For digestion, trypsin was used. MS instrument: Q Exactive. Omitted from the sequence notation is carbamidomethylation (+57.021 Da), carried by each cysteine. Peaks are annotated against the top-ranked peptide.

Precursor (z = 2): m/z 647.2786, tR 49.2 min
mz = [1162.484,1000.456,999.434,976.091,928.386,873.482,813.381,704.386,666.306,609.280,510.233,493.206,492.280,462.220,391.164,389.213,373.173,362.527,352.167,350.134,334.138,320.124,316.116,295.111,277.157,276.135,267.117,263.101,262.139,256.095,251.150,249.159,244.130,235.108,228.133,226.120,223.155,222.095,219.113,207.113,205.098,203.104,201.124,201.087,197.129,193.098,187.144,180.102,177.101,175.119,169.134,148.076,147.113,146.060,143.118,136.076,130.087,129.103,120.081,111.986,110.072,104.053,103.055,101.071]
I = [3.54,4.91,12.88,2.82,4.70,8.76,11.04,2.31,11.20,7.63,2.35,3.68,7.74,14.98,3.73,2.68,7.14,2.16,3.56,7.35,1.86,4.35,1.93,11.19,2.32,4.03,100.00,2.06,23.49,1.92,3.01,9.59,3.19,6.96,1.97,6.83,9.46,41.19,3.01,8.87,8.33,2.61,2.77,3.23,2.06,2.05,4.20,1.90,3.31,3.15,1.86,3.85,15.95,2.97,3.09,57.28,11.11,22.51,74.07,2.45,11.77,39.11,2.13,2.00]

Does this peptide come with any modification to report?
No reportable modification.

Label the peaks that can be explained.
104.05 imm M, 120.08 imm F, 129.10 y1-H2O, 130.09 y1-NH3, 136.08 imm Y, 147.11 y1, 177.10 internal FG-CO, 201.09 internal AE, 205.10 internal FG, 207.11 internal YA-CO, 219.11 internal FA, 235.11 internal YA, 244.13 y2-H2O, 262.14 y2, 263.10 internal DF, 267.12 a2, 276.14 internal GFA, 295.11 b2, 320.12 internal DFG, 334.14 internal ADF, 350.13 internal YAD, 352.17 internal FGF, 373.17 y3-H2O, 462.22 y4, 609.28 y5, 666.31 y6, 813.38 y7, 999.43 y9, 1162.48 y10

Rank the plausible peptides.
MYADFGFAEDK (0.99)

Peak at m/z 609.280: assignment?
The signal at m/z 609.280 is annotated y5: the last 5 residues (FAEDK), charge 1+.